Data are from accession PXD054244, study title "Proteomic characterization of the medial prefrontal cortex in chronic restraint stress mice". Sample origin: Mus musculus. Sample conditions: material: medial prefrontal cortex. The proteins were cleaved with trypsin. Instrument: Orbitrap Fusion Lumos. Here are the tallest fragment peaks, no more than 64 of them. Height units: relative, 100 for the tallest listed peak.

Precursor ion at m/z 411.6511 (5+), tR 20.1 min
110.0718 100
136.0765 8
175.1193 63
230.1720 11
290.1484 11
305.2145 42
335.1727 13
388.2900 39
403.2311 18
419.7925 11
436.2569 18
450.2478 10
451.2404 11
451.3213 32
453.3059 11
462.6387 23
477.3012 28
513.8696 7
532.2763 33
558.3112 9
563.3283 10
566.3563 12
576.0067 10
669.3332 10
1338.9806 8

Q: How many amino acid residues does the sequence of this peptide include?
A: 9 residues.

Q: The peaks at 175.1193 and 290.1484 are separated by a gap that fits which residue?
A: Subtraction gives 115.0291, which matches the residue mass of aspartate (D) (115.0269).

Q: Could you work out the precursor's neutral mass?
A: Subtract 1.00728 from the m/z and multiply the result by 5: 2053.219 Da.

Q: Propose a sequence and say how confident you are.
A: (+304.21)-TK(+304.21)DK(+304.21)HEIDR - 0.99

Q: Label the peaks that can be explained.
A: {"imm(H)": 110.0718, "y1": 175.1193, "whole tag": 305.2145, "y4": 532.2763, "b3^2": 477.3012, "b4^3": 462.6387, "y3": 403.2311, "y5^2": 335.1727, "b2^2": 419.7925, "y2": 290.1484, "y5": 669.3332}

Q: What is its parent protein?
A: Beta-adrenergic receptor kinase 1 (Grk2, Q99MK8), residues 396 to 404; the same sequence is also encoded elsewhere (other genes: 1).

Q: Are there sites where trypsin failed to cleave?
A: Total missed: 2 (after K2 and K4).

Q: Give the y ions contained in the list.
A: y1, y2, y3, y4 and y5.